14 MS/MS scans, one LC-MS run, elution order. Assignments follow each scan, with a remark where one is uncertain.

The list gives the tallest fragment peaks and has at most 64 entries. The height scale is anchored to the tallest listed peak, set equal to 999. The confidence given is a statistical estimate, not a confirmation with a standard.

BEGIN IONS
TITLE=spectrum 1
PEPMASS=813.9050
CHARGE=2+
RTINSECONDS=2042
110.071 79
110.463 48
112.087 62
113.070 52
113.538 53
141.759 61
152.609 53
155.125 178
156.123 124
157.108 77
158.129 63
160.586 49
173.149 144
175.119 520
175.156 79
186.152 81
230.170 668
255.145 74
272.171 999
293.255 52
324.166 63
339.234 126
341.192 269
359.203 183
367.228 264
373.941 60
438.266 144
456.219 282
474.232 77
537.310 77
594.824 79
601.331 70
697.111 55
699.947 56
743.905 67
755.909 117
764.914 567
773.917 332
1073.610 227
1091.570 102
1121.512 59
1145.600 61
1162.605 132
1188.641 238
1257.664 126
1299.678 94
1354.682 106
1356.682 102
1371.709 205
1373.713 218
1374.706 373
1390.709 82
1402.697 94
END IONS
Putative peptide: [TMT6plex]-HAYK[TMT6plex]DDS[Phospho]PR [0.99]
Interpreted peaks: 110.07 is Imm-H, 112.09 is Imm-R-NH3, 157.11 is y1-H2O, 175.12 is y1, 230.17 is intact tag, 255.15 is y2-NH3, 272.17 is y2, 339.23 is a1, 341.19 is y3-H3PO4, 367.23 is b1, 438.27 is b2, 456.22 is y4-H3PO4, 537.31 is b5^2+, 594.82 is b6^2+, 601.33 is b3, 764.91 is precursor-H3PO4^2+, 1073.61 is b5, 1091.57 is y7-H3PO4, 1162.61 is y8-H3PO4, 1188.64 is b6, 1257.66 is b7-H3PO4

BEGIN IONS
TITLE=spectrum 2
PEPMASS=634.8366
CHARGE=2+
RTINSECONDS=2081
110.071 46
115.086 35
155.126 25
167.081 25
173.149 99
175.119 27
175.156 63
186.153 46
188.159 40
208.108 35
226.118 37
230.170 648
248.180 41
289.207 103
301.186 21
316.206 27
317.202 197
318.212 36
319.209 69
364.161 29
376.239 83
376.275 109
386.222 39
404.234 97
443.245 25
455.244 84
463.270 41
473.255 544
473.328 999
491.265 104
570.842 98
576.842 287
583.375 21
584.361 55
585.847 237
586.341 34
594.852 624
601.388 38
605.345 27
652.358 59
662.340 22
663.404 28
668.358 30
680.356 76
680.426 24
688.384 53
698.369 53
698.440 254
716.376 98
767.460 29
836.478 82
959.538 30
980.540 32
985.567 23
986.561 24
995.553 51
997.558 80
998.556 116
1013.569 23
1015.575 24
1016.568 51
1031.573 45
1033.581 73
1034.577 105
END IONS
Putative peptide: [TMT6plex]-SSS[Phospho]PQPK[TMT6plex] [0.99]
Interpreted peaks: 226.12 is internal PQ, 230.17 is intact tag, 289.21 is a1, 317.20 is b1, 376.24 is a2, 376.28 is y1, 386.22 is b2-H2O, 404.23 is b2, 473.26 is b3-H3PO4, 473.33 is y2, 583.38 is y3-H2O, 584.36 is y3-NH3, 585.85 is precursor-H3PO4^2+, 601.39 is y3, 680.43 is y4-H2O, 698.37 is b5-H3PO4, 698.44 is y4, 767.46 is y5-H3PO4

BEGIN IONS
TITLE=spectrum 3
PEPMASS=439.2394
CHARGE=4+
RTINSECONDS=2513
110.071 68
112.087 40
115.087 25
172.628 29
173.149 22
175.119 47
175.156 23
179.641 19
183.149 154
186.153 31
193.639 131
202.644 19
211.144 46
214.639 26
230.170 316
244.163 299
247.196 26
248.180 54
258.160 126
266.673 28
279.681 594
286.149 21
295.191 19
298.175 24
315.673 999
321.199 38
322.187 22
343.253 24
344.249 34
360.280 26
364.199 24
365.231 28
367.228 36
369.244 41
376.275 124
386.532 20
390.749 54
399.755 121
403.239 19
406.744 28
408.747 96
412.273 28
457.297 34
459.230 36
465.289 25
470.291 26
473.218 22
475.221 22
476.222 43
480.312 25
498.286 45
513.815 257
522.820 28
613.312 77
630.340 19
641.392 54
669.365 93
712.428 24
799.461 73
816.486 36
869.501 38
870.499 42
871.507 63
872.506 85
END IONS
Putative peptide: [TMT6plex]-REDPISAGS[Phospho]RK[TMT6plex] [0.80]; or [TMT6plex]-REDPIS[Phospho]AGSRK[TMT6plex] [0.15]
The site of the modification is ambiguous.
Interpreted peaks for the leading candidate: 112.09 is Imm-R-NH3, 193.64 is b1^2+, 230.17 is intact tag, 258.16 is b2^2+, 298.18 is internal PIS, 315.67 is b3^2+, 364.20 is b4^2+, 365.23 is y5-H3PO4^2+, 376.28 is y1, 408.75 is y6-H3PO4^2+, 465.29 is y7-H3PO4^2+, 498.29 is b2-NH3, 513.82 is y8-H3PO4^2+, 613.31 is b3-NH3, 630.34 is b3, 816.49 is y6-H3PO4

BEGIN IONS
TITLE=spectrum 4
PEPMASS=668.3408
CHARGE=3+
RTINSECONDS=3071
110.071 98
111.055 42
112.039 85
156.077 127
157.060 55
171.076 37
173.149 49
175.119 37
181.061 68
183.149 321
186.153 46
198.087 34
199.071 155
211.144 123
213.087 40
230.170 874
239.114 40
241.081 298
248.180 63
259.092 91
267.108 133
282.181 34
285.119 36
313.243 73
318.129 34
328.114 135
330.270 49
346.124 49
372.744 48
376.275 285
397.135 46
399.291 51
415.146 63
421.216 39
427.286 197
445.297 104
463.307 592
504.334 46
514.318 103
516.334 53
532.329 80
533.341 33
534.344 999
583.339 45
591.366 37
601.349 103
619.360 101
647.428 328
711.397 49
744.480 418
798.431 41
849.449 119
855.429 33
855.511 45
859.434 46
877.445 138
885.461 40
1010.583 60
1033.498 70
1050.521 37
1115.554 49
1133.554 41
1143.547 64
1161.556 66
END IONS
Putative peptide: [Acetyl]-SESSSK[TMT6plex]SS[Phospho]QPLASK[TMT6plex] [0.50]; or [Acetyl]-SESSSK[TMT6plex]S[Phospho]SQPLASK[TMT6plex] [0.40]
The site of the modification is ambiguous.
Interpreted peaks for the leading candidate: 183.15 is internal PL-CO, 211.14 is internal PL, 230.17 is intact tag, 241.08 is b2-H2O, 259.09 is b2, 282.18 is internal PLA, 318.13 is a3, 328.11 is b3-H2O, 346.12 is b3, 372.74 is y5^2+, 376.28 is y1, 415.15 is b4-H2O, 445.30 is y2-H2O, 463.31 is y2, 514.32 is internal SSK[TMT6plex]-H2O, 516.33 is y3-H2O, 532.33 is internal SSK[TMT6plex], 534.34 is y3, 619.36 is internal SSSK[TMT6plex], 647.43 is y4, 744.48 is y5, 849.45 is a6, 855.51 is y6-NH3, 859.43 is b6-H2O, 877.45 is b6, 1033.50 is b8-H3PO4, 1161.56 is b9-H3PO4

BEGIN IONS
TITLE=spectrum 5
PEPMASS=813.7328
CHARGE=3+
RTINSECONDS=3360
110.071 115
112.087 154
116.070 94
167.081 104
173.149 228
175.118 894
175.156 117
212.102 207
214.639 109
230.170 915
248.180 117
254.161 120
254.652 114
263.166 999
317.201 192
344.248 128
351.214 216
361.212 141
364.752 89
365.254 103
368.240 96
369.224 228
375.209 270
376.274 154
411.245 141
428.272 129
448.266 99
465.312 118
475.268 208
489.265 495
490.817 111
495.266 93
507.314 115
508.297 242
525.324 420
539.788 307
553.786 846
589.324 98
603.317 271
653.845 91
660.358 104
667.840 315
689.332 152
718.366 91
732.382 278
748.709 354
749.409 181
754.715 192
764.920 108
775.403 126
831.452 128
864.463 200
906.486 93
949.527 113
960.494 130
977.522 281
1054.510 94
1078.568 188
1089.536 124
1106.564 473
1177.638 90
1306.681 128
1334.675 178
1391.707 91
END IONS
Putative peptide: [TMT6plex]-RSFEVEEVETPNST[Phospho]PPRR [0.95]
Interpreted peaks: 112.09 is Imm-R-NH3, 175.12 is y1, 212.10 is internal PN, 214.64 is y3^2+, 230.17 is intact tag, 254.16 is internal PR, 254.65 is y4-NH3^2+, 263.17 is y4^2+, 351.21 is internal PPR, 375.21 is b4^2+, 411.25 is y3-NH3, 428.27 is y3, 489.27 is b6^2+, 507.31 is y4-H2O, 508.30 is y4-NH3, 525.32 is y4, 553.79 is b7^2+, 603.32 is b8^2+, 667.84 is b9^2+, 718.37 is b10^2+, 732.38 is b4-NH3, 749.41 is b4, 831.45 is b5-NH3, 906.49 is y8-H3PO4, 949.53 is a6, 960.49 is b6-NH3, 977.52 is b6, 1078.57 is a7, 1089.54 is b7-NH3, 1106.56 is b7, 1306.68 is a9, 1334.68 is b9

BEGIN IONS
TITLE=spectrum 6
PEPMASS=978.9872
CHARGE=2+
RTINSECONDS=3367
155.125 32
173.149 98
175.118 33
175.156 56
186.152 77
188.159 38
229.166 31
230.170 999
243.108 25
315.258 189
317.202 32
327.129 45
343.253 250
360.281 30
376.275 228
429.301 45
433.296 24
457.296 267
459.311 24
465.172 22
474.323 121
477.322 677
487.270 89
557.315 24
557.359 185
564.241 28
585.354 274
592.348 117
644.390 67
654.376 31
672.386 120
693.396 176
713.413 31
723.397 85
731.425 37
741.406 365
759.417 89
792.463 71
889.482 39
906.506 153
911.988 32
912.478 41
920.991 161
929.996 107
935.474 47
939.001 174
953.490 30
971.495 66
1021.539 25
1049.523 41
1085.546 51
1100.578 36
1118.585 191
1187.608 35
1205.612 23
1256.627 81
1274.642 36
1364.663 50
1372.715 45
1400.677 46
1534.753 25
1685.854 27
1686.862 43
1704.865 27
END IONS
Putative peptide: [TMT6plex]-LNQSS[Phospho]PDNVTDTK[TMT6plex] [0.98]
Interpreted peaks: 230.17 is intact tag, 243.11 is internal NQ, 315.26 is a1, 327.13 is internal PDN, 343.25 is b1, 376.28 is y1, 429.30 is a2, 457.30 is b2, 459.31 is y2-H2O, 477.32 is y2, 557.36 is a3, 585.35 is b3, 592.35 is y3, 644.39 is a4, 654.38 is b4-H2O, 672.39 is b4, 693.40 is y4, 741.41 is b5-H3PO4, 792.46 is y5, 889.48 is y6-NH3, 906.51 is y6, 930.00 is precursor-H3PO4^2+, 953.49 is b7-H3PO4, 1021.54 is y7, 1100.58 is y8-H2O, 1118.59 is y8, 1187.61 is y9-H3PO4, 1274.64 is y10-H3PO4

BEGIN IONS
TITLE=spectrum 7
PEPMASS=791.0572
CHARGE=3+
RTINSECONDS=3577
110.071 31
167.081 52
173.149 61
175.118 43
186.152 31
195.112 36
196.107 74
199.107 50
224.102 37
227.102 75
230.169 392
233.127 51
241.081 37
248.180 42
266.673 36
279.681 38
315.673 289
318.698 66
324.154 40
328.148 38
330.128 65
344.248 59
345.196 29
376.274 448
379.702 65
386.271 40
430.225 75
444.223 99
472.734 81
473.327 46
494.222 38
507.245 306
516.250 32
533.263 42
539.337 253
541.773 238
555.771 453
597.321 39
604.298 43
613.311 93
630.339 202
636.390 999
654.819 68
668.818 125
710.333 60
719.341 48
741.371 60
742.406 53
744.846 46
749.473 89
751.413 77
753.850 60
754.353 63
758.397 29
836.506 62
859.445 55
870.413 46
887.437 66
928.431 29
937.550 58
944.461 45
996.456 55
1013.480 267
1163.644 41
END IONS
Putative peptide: [TMT6plex]-REDQEGS[Phospho]PPETSLPYK[TMT6plex] [0.99]
Interpreted peaks: 195.11 is internal PP, 199.11 is internal PE-CO, 227.10 is internal PE, 230.17 is intact tag, 315.67 is b3^2+, 318.70 is y3^2+, 324.15 is internal PPE, 328.15 is internal PET, 376.27 is y1, 379.70 is b4^2+, 386.27 is b1, 444.22 is b5^2+, 472.73 is b6^2+, 507.25 is b7-H3PO4^2+, 539.34 is y2, 555.77 is b8-H3PO4^2+, 604.30 is b9-H3PO4^2+, 613.31 is b3-NH3, 630.34 is b3, 636.39 is y3, 668.82 is b10-H3PO4^2+, 719.34 is b11-H3PO4^2+, 741.37 is b4-NH3, 749.47 is y4, 758.40 is b4, 836.51 is y5, 859.45 is a5, 870.41 is b5-NH3, 887.44 is b5, 937.55 is y6, 944.46 is b6, 1013.48 is b7-H3PO4, 1163.64 is y8

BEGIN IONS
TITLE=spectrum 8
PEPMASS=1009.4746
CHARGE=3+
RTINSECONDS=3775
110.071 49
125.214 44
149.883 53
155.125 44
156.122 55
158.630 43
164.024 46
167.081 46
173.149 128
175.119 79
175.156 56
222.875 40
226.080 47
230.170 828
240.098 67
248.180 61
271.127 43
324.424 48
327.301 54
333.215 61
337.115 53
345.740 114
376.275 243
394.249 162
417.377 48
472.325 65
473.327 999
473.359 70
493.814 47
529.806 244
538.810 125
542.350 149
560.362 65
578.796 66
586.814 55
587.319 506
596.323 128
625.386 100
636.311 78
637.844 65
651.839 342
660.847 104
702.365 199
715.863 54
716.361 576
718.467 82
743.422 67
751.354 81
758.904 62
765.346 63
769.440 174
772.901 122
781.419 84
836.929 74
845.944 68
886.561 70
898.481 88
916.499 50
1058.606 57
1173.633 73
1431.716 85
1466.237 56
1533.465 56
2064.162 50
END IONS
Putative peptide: [TMT6plex]-MK[TMT6plex]S[Phospho]VGDDEELQQNESGTS[Phospho]PK[TMT6plex] [0.45]; or [TMT6plex]-MK[TMT6plex]S[Phospho]VGDDEELQQNES[Phospho]GTSPK[TMT6plex] [0.35]; or [TMT6plex]-MK[TMT6plex]S[Phospho]VGDDEELQQNESGT[Phospho]SPK[TMT6plex] [0.15]
The site of the modification is ambiguous.
Interpreted peaks for the leading candidate: 230.17 is intact tag, 333.22 is a1, 376.28 is y1, 394.25 is b3-H3PO4^2+, 473.33 is y2, 529.81 is b6-H3PO4^2+, 542.35 is y3-H3PO4, 578.80 is b6^2+, 587.32 is b7-H3PO4^2+, 636.31 is b7^2+, 651.84 is b8-H3PO4^2+, 716.36 is b9-H3PO4^2+, 718.47 is b2, 765.35 is b9^2+, 772.90 is b10-H3PO4^2+, 836.93 is b11-H3PO4^2+, 886.56 is b4-H3PO4, 916.50 is y7-H3PO4, 1058.61 is b6-H3PO4, 1173.63 is b7-H3PO4, 1431.72 is b9-H3PO4

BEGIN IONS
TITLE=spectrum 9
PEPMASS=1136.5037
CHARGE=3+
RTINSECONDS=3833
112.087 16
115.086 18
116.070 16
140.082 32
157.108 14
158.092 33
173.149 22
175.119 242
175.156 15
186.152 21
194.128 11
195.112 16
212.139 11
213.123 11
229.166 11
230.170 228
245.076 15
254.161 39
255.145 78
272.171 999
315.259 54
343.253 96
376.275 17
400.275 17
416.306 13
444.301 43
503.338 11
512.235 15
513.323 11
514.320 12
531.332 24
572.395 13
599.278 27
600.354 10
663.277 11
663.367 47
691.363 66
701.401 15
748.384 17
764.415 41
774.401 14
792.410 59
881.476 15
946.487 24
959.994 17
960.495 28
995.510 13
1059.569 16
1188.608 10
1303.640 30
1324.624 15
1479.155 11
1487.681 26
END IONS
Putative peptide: [TMT6plex]-LTSC[Carbamidomethyl]TPGLEDEK[TMT6plex]EASENET[Phospho]DM[Oxidation]EDPR [0.50]; or [TMT6plex]-LTSC[Carbamidomethyl]TPGLEDEK[TMT6plex]EAS[Phospho]ENETDM[Oxidation]EDPR [0.50]
The site of the modification is ambiguous.
Interpreted peaks for the leading candidate: 112.09 is Imm-R-NH3, 157.11 is y1-H2O, 158.09 is y1-NH3, 175.12 is y1, 230.17 is intact tag, 245.08 is internal ED, 254.16 is y2-H2O, 255.15 is y2-NH3, 272.17 is y2, 315.26 is a1, 343.25 is b1, 416.31 is a2, 444.30 is b2, 503.34 is a3, 512.24 is internal PGLED, 513.32 is b3-H2O, 531.33 is b3, 599.28 is y5-CH4SO, 663.28 is y5, 663.37 is a4, 691.36 is b4, 764.42 is a5, 774.40 is b5-H2O, 792.41 is b5, 946.49 is b7, 959.99 is b13^2+, 960.50 is b13^2+ iso1, 995.51 is b14^2+, 1059.57 is b8, 1188.61 is b9, 1303.64 is b10

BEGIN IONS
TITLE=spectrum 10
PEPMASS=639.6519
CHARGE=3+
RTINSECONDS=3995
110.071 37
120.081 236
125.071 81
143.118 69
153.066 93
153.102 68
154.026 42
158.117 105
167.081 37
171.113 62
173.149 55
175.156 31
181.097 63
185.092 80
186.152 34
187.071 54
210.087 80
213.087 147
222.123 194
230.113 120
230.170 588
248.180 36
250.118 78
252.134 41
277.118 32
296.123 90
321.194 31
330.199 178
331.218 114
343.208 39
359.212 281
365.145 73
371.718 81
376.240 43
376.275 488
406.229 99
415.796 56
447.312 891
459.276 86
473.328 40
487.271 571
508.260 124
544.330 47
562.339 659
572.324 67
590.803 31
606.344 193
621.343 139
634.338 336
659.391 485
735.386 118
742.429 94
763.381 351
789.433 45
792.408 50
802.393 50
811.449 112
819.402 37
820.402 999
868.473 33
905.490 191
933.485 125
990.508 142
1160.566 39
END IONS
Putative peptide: [TMT6plex]-EQFEGLGST[Phospho]PDAK[TMT6plex] [0.95]
Interpreted peaks: 120.08 is Imm-F, 143.12 is internal GL-CO, 171.11 is internal GL, 185.09 is internal PD-CO, 187.07 is internal EG, 213.09 is internal PD, 230.17 is intact tag, 277.12 is internal FE, 321.19 is y4-H2O^2+, 330.20 is y4^2+, 331.22 is a1, 359.21 is b1, 371.72 is y5-H3PO4^2+, 376.28 is y1, 447.31 is y2, 459.28 is a2, 487.27 is b2, 544.33 is y3-H2O, 562.34 is y3, 606.34 is a3, 634.34 is b3, 659.39 is y4, 735.39 is a4, 742.43 is y5-H3PO4, 763.38 is b4, 792.41 is a5, 802.39 is b5-H2O, 820.40 is b5, 905.49 is a6, 933.49 is b6, 990.51 is b7, 1160.57 is b9-H3PO4

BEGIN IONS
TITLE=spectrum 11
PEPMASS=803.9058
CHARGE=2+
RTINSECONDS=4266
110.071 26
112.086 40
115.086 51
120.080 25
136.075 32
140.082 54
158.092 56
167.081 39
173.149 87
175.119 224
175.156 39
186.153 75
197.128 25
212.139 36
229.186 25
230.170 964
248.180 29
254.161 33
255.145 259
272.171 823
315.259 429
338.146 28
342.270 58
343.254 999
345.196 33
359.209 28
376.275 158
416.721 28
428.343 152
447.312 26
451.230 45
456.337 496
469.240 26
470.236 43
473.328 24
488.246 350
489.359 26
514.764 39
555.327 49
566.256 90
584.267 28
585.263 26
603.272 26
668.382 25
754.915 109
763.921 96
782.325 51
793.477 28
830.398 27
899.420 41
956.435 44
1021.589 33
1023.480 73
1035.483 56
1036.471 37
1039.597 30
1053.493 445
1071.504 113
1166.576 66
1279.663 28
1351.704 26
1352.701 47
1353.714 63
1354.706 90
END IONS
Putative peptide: [TMT6plex]-LIPGS[Phospho]NLDSEPR [0.99]
Interpreted peaks: 112.09 is Imm-R-NH3, 158.09 is y1-NH3, 175.12 is y1, 230.17 is intact tag, 254.16 is y2-H2O, 255.15 is y2-NH3, 272.17 is y2, 315.26 is a1, 343.25 is b1, 428.34 is a2, 456.34 is b2, 470.24 is y4-H2O, 488.25 is y4, 585.26 is y5-H2O, 603.27 is y5, 754.92 is precursor-H3PO4^2+, 793.48 is b6-H3PO4, 830.40 is y7, 899.42 is y8-H3PO4, 956.44 is y9-H3PO4, 1021.59 is b8-H3PO4, 1053.49 is y10-H3PO4, 1166.58 is y11-H3PO4

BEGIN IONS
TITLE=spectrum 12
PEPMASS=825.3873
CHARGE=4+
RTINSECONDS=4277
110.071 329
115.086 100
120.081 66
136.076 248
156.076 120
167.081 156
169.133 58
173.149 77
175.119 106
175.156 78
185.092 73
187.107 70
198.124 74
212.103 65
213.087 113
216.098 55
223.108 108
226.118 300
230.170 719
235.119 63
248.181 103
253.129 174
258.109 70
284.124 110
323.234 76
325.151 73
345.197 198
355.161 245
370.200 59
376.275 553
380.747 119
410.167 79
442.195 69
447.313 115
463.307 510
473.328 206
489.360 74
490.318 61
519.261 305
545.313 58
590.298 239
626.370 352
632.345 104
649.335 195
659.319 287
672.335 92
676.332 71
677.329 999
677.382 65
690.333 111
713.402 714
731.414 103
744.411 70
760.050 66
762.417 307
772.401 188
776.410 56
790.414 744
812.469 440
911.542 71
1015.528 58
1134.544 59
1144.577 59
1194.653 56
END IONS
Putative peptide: [TMT6plex]-SSDASIPQESQGVS[Phospho]PTGS[Phospho]PDAVVSYSK[TMT6plex] [0.60]; or [TMT6plex]-SSDASIPQES[Phospho]QGVSPTGS[Phospho]PDAVVSYSK[TMT6plex] [0.15]; or [TMT6plex]-SSDASIPQES[Phospho]QGVS[Phospho]PTGSPDAVVSYSK[TMT6plex] [0.10]; or [TMT6plex]-SSDASIPQESQGVSPT[Phospho]GS[Phospho]PDAVVSYSK[TMT6plex] [0.05]
The site of the modification is ambiguous.
Interpreted peaks for the leading candidate: 136.08 is Imm-Y, 185.09 is internal PD-CO, 187.11 is internal VS, 198.12 is internal PQ-CO, 213.09 is internal PD, 216.10 is internal SQ, 226.12 is internal PQ, 230.17 is intact tag, 258.11 is internal QE, 284.12 is internal PDA, 355.16 is internal PQE, 376.28 is y1, 442.20 is internal PQES, 463.31 is y2, 519.26 is b3, 590.30 is b4, 626.37 is y3, 632.35 is y10-H3PO4^2+, 649.34 is a5, 659.32 is b5-H2O, 677.33 is b5, 713.40 is y4, 762.42 is a6, 772.40 is b6-H2O, 790.41 is b6, 812.47 is y5, 911.54 is y6, 1015.53 is b8, 1144.58 is b9, 1194.65 is y9

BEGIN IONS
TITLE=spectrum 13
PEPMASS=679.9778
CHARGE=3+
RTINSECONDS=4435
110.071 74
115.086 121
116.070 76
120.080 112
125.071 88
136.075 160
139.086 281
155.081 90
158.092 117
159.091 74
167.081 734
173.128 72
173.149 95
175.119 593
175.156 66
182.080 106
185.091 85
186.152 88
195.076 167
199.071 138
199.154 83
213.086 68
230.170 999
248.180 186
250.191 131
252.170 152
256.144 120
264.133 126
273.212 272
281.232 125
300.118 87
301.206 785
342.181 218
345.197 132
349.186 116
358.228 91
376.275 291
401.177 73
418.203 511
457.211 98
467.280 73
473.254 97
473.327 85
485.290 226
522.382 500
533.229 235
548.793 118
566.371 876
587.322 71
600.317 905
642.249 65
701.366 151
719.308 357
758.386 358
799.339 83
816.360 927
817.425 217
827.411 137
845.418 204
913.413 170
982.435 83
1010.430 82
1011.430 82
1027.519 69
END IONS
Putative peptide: [TMT6plex]-APSDTGSLS[Phospho]PPWDQDR [0.99]
Interpreted peaks: 158.09 is y1-NH3, 159.09 is Imm-W, 167.08 is internal PS-H2O, 175.12 is y1, 185.09 is internal PS, 230.17 is intact tag, 273.21 is a1, 300.12 is internal PSD, 301.21 is b1, 401.18 is y3-NH3, 418.20 is y3, 457.21 is y7^2+, 467.28 is b3-H2O, 485.29 is b3, 533.23 is y4, 600.32 is b4, 642.25 is internal PWDQD, 701.37 is b5, 719.31 is y5, 758.39 is b6, 799.34 is y6-NH3, 816.36 is y6, 817.43 is a7, 827.41 is b7-H2O, 845.42 is b7, 913.41 is y7, 982.44 is y8-H3PO4, 1027.52 is b9-H3PO4

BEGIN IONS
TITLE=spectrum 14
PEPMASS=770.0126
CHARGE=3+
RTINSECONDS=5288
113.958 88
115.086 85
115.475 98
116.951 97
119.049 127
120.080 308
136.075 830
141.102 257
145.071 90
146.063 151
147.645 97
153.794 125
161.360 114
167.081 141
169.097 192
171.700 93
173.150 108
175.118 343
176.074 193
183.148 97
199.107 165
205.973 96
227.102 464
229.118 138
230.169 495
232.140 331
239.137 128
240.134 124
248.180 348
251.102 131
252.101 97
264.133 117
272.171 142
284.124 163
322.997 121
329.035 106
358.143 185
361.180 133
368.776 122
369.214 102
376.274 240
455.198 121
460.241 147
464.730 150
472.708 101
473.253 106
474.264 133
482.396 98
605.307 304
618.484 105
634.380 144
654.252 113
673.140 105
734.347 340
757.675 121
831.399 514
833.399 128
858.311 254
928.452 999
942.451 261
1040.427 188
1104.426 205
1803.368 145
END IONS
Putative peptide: [TMT6plex]-T[Phospho]M[Oxidation]C[Carbamidomethyl]GTLDYLPPEMIEGR [0.85]; or [TMT6plex]-TM[Oxidation]C[Carbamidomethyl]GT[Phospho]LDYLPPEMIEGR [0.10]
The site of the modification is ambiguous.
Interpreted peaks for the leading candidate: 136.08 is Imm-Y, 175.12 is y1, 230.17 is intact tag, 232.14 is y2, 358.14 is internal PEM, 361.18 is y3, 455.20 is internal PPEM, 460.24 is b2-H3PO4, 464.73 is y8^2+, 474.26 is y4, 605.31 is y5, 654.25 is b3-CH4SO, 734.35 is y6, 831.40 is y7, 858.31 is b5-H2O, 928.45 is y8, 1040.43 is b7-CH4SO, 1104.43 is b7

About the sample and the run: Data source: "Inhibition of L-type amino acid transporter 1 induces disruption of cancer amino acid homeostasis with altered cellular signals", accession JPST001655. Sample organism: Homo sapiens. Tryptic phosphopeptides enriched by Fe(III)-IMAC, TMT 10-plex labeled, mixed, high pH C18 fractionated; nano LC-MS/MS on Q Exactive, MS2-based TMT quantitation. Experimental condition: material: biliary tract cancer cells; strain: KKU-100; time: 15 min; extract: Fe(III)-IMAC phosphopeptide enrichment. Proteins were cut into peptides with trypsin. Instrument = Q Exactive.